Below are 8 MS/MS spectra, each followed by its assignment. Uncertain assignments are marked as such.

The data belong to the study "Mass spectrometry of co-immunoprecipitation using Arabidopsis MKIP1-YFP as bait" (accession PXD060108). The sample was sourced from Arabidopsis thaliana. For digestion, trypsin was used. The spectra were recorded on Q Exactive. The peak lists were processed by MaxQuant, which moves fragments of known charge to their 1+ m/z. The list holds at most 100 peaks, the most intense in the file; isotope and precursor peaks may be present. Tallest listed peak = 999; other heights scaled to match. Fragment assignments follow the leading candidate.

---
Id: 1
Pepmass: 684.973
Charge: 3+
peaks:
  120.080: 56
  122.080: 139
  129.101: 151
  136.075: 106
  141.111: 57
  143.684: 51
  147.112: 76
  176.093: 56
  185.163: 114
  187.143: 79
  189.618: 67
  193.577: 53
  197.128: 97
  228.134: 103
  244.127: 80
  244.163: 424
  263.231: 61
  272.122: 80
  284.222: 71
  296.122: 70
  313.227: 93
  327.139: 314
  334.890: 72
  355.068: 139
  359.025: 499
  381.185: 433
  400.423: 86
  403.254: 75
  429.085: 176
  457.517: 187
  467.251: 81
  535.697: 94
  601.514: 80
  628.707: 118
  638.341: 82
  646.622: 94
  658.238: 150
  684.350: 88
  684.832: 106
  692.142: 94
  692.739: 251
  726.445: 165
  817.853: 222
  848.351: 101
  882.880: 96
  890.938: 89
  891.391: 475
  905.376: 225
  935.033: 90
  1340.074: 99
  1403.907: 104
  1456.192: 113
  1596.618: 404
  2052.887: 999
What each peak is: 120.080: Imm-F, 129.101: y1-H2O, 136.075: Imm-Y, 147.112: y1, 228.134: internal-AGV, 244.127: a3, 244.163: y2, 272.122: b3, 646.622: y17+++, 726.445: y7, 817.853: y14++, 882.880: y15-NH3++, 891.391: y15++, 1596.618: b14, 2052.887: precursor
Likeliest peptide: DGVFMYFEDNAGVIVNPK with a calcium ion in place of two protons (+37.947 Da) (unlocalised) - 40%

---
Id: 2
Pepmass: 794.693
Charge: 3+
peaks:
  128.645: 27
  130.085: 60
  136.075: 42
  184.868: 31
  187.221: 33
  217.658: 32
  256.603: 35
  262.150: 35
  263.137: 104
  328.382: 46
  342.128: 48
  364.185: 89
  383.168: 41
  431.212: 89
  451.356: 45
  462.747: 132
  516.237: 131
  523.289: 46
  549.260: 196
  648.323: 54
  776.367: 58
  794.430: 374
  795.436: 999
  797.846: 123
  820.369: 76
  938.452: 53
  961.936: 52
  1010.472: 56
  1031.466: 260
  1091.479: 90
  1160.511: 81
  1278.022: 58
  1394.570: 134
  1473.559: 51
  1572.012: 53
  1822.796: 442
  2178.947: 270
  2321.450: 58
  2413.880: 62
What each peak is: 262.150: y2, 516.237: y10++, 549.260: y5, 648.323: y6, 797.846: y15++, 820.369: y8, 1031.466: y10, 1160.511: y11, 1394.570: y13, 1822.796: y17
Likeliest peptide: TTNGSVVETVPDEPNGDVSAESR with a sodium ion in place of a proton (+21.982 Da); the site is not settled - 40%

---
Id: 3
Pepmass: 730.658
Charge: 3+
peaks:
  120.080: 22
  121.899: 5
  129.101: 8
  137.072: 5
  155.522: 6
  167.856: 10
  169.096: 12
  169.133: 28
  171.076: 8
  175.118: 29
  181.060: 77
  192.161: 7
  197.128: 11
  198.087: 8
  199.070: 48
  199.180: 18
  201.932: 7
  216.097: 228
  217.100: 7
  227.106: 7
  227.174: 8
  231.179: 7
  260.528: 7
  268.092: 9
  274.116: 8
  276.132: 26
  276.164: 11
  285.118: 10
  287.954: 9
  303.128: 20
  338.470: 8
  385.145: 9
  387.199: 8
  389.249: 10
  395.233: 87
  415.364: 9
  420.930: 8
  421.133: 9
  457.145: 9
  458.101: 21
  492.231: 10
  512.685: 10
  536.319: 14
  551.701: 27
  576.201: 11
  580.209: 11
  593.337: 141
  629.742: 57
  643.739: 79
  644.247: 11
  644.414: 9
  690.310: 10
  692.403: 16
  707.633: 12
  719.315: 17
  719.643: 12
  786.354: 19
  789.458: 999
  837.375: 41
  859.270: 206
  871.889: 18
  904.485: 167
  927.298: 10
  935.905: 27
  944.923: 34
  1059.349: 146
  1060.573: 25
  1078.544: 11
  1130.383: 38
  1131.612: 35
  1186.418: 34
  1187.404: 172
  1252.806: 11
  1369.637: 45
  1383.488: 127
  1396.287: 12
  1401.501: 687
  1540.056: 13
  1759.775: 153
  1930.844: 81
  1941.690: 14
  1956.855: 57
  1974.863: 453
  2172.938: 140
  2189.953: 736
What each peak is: 120.080: Imm-F, 169.133: internal-PV-CO, 175.118: y1, 197.128: internal-PV, 198.087: b2-H2O, 199.070: b2-NH3, 216.097: b2, 217.100: b2 M+1, 276.164: y2, 285.118: b3-H2O, 303.128: b3, 389.249: y3, 395.233: y7++, 536.319: y4, 593.337: y5, 692.403: y6, 786.354: y15++, 789.458: y7, 904.485: y8, 935.905: y18-NH3++, 1059.349: b10, 1060.573: y10, 1130.383: b11, 1131.612: y11, 1187.404: b12, 1369.637: y13, 1383.488: b14-H2O, 1401.501: b14, 1759.775: y17, 1956.855: y19-H2O, 1974.863: y19, 2189.953: precursor
Likeliest peptide: SQSQSTSDAEAGVDPVGFLTR and a calcium ion in place of two protons (+37.947 Da), position not fixed by the fragments - 90%

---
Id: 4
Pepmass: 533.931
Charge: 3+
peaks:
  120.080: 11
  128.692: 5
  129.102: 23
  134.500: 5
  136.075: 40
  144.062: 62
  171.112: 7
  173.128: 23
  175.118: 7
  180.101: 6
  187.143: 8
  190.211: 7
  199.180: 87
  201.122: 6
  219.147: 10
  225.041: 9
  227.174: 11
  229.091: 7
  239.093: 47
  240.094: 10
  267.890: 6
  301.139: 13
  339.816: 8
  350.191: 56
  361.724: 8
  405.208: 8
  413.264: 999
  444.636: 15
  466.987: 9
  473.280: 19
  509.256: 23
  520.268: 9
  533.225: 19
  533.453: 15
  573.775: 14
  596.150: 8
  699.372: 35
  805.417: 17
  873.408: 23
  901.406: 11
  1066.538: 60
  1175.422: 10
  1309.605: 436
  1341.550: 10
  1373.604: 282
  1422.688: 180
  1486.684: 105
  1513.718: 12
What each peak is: 136.075: Imm-Y, 175.118: y1, 199.180: a2, 227.174: b2, 350.191: y6++, 473.280: y4, 699.372: y6, 873.408: a8, 901.406: b8, 1309.605: y12-CH4SO, 1373.604: y12, 1422.688: y13-CH4SO, 1486.684: y13
Likeliest peptide: ILYEM(+15.99)GGVPENIAR plus a sodium ion in place of a proton (+21.982 Da), site not determined - 40%

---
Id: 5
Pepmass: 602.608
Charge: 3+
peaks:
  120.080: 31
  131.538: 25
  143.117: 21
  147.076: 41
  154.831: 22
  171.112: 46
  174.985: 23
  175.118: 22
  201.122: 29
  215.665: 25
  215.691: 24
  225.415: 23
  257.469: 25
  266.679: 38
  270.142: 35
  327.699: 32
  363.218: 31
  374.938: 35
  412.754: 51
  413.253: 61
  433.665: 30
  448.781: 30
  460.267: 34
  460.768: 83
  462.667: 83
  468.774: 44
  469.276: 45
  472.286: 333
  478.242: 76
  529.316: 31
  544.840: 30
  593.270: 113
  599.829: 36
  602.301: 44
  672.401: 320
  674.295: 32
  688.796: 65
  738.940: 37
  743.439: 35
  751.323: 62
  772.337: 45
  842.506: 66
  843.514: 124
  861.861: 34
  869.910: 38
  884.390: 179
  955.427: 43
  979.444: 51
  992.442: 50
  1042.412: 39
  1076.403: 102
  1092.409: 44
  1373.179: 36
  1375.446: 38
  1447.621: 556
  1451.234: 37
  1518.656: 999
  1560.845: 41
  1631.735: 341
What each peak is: 120.080: Imm-F, 147.076: a2, 175.118: y1, 201.122: internal-SL, 270.142: b3-H2O, 478.242: y4, 593.270: y5, 688.796: y13++, 751.323: y15-NH3++, 884.390: y8, 955.427: y9, 979.444: b11, 1447.621: y14, 1518.656: y15, 1631.735: y16
Likeliest peptide: SSLAAEQAAAGSFDTAMR, carrying a sodium ion in place of a proton (+21.982 Da) at an undetermined site - 90%

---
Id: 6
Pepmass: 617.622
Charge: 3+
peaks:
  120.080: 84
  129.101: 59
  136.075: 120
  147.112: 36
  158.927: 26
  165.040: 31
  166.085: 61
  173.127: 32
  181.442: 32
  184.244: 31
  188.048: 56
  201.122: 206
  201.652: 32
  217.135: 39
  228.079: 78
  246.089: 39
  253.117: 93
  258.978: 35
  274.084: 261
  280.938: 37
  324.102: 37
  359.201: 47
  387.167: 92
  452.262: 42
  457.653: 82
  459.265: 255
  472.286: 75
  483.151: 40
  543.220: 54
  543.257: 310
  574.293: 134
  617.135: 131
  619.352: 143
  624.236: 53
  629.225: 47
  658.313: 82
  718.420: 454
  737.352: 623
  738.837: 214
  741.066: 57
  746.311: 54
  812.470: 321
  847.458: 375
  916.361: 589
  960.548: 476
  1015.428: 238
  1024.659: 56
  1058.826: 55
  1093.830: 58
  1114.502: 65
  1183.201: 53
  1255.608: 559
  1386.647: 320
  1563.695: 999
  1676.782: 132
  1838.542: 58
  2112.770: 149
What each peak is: 120.080: Imm-F, 136.075: Imm-Y, 459.265: y4, 574.293: y5, 737.352: y6, 738.837: y13++, 916.361: b9, 1015.428: b10, 1114.502: b11, 1563.695: y14, 1676.782: y15
Likeliest peptide: SSLSAEGFDVVYDINGR and a sodium ion in place of a proton (+21.982 Da), position not fixed by the fragments - 90%

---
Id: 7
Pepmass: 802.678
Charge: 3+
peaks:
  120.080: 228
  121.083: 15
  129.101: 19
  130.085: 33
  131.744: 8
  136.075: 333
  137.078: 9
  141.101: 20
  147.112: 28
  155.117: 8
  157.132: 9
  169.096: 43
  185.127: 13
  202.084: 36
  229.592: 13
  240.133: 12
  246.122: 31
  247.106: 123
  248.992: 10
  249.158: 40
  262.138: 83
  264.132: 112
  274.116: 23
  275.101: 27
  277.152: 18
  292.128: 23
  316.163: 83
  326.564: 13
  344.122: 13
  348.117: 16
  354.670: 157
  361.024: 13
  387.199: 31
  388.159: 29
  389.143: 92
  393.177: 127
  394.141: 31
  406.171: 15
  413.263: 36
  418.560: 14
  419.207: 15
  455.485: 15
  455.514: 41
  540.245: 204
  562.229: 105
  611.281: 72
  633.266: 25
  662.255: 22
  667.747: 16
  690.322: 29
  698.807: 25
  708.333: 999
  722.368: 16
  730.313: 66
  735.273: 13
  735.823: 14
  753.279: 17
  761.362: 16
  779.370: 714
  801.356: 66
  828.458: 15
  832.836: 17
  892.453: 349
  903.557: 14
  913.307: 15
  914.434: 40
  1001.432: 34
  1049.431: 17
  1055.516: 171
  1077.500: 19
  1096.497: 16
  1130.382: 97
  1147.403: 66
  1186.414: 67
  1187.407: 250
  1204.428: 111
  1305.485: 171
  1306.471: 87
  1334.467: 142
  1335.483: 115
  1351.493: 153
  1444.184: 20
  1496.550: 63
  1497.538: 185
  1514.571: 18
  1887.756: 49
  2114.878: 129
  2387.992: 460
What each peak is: 120.080: Imm-F, 121.083: Imm-F M+1, 129.101: y1-H2O, 130.085: y1-NH3, 136.075: Imm-Y, 137.078: Imm-Y M+1, 141.101: internal-AP-CO, 147.112: y1, 157.132: internal-IA-CO, 169.096: internal-AP, 185.127: internal-IA, 240.133: internal-APA, 249.158: internal-YI-CO, 262.138: y2, 264.132: a2, 274.116: b2-H2O, 275.101: b2-NH3, 277.152: internal-YI, 292.128: b2, 316.163: internal-PAF, 354.670: y6++, 387.199: internal-APAF, 388.159: b3-H2O, 389.143: b3-NH3, 393.177: y3, 394.141: internal-FMD, 406.171: b3, 540.245: y4, 562.229: internal-PAFMD, 611.281: y5, 690.322: y6-H2O, 698.807: y12++, 708.333: y6, 730.313: b6-H2O, 761.362: y7-H2O, 779.370: y7, 892.453: y8, 1049.431: y18-NH3++, 1055.516: y9, 1130.382: b9-NH3, 1147.403: b9, 1186.414: b10-H2O, 1187.407: b10-NH3, 1204.428: b10, 1334.467: b11-NH3, 1351.493: b11, 1496.550: b12-H2O, 1497.538: b12-NH3, 1514.571: b12, 1887.756: y16, 2114.878: y18
Likeliest peptide: QYNLDNMMDGFYIAPAFMDK and a sodium ion in place of a proton (+21.982 Da), position not fixed by the fragments - 90%

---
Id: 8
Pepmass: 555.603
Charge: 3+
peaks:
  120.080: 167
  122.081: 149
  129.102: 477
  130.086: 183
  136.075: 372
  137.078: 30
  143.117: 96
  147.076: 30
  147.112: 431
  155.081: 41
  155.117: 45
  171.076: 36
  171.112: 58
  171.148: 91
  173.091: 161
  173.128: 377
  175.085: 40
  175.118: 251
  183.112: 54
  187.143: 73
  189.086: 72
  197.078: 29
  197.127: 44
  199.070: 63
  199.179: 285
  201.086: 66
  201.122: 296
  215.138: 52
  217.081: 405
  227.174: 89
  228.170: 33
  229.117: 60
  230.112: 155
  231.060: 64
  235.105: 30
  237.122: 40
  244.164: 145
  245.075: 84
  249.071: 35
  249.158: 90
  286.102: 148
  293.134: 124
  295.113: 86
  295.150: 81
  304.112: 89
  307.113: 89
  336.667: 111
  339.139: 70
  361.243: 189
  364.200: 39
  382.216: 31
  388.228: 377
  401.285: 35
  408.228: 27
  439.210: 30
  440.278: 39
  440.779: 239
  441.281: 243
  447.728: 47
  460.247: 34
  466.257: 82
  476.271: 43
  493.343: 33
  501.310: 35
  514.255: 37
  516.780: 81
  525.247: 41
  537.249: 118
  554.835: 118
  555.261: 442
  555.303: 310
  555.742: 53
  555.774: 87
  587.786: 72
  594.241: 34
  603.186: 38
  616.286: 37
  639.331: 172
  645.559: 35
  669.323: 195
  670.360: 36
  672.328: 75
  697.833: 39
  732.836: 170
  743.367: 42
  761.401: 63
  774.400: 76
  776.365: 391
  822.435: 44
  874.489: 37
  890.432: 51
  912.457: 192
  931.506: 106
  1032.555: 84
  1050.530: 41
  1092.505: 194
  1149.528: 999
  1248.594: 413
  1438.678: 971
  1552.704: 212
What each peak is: 129.102: y1-H2O, 130.086: y1-NH3, 136.075: Imm-Y, 137.078: Imm-Y M+1, 147.112: y1, 173.128: a2, 183.112: b2-H2O, 201.122: b2, 286.102: internal-SSE-H2O, 304.112: internal-SSE, 361.243: y3, 476.271: y4, 616.286: y10-NH3++, 639.331: y5, 732.836: y12++, 890.432: y7, 1092.505: y8, 1149.528: y9, 1248.594: y10
Likeliest peptide: LSSEVGW(+15.99)NHYDTIK - 75%